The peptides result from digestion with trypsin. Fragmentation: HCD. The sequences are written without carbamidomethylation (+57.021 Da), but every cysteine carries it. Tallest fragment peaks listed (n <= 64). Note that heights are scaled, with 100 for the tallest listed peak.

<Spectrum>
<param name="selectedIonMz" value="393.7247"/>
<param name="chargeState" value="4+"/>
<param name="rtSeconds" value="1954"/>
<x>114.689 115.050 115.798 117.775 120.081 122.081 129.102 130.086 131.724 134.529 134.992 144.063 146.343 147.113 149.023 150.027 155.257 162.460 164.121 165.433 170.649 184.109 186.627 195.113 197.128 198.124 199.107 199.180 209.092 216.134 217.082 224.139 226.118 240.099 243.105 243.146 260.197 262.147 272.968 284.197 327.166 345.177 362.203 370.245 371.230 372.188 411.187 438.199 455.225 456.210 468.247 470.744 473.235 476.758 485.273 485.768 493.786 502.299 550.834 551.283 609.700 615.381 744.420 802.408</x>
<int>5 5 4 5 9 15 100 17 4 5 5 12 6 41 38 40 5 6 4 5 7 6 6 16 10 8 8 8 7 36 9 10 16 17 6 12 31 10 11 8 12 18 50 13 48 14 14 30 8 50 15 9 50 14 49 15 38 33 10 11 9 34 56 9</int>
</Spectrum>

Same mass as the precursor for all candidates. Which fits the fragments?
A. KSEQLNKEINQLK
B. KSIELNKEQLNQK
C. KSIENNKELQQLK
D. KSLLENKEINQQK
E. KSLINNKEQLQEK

A fits best. Count the b and y ions that match: 9 for A, 4 for B, 3 for C, 2 for D and 2 for E.

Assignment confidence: confident
Ions assigned:
* 129.102 = y1-H2O
* 130.086 = y1-NH3
* 147.113 = y1
* 198.124 = b2-H2O
* 199.107 = b2-NH3
* 216.134 = b2
* 217.082 = internal SE
* 243.146 = internal NK
* 260.197 = y2
* 327.166 = b3-H2O
* 345.177 = b3
* 370.245 = y3-H2O
* 371.230 = y3-NH3
* 372.188 = internal NKE
* 455.225 = b4-H2O
* 456.210 = b4-NH3
* 470.744 = b8-NH3^2
* 473.235 = b4
* 485.273 = y4-NH3
* 493.786 = y8^2
* 502.299 = y4
* 615.381 = y5
* 744.420 = y6